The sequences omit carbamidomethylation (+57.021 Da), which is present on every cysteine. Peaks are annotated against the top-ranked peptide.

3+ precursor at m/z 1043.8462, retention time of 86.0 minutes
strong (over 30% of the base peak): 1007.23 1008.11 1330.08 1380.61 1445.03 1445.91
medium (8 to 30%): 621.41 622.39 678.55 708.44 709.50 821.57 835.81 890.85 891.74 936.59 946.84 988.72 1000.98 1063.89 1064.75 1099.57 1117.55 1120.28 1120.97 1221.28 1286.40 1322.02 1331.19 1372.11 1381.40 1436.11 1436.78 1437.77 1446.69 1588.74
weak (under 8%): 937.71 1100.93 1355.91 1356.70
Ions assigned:
ion	m/z
y25²⁺	1445.03
y18²⁺	1007.23
y24²⁺	1380.61
y23²⁺	1330.08
y22²⁺	1286.40
y6	708.44
y12²⁺	678.55
y19²⁺	1063.89
y15²⁺	835.81
y20²⁺	1120.28
y5	621.41
b9-H2O	1099.57
y7	821.57
b9	1117.55
b13	1588.74
y6 isotope	709.50
y8	936.59
y12	1355.91
Match: LQETSNW(diox)LLSQQQADGSFQDLSPVIHR, 85%; or something else, 15%
Modifications: dioxidation on W7
Monoisotopic mass: 3128.5163 Da
Precursor error: +0.1 ppm
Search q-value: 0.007
From protein: Complement C4-B (C4B, P0C0L5)
Taxon: Homo sapiens
Order not shown by the fragments: L1-Q2, N6-W7, S10-Q12, A14-D15, G16-Q19, P23-R27

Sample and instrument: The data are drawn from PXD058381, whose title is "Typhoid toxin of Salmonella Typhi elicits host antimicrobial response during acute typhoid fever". Species of origin: Homo sapiens. Sample details: material: blood plasma, immunodepleted of 14 abundant proteins. Protease for the digest: trypsin. Fragmentation by CID; spectra measured on LTQ Orbitrap Elite. The fragment scans are low resolution (about ±0.5 m/z).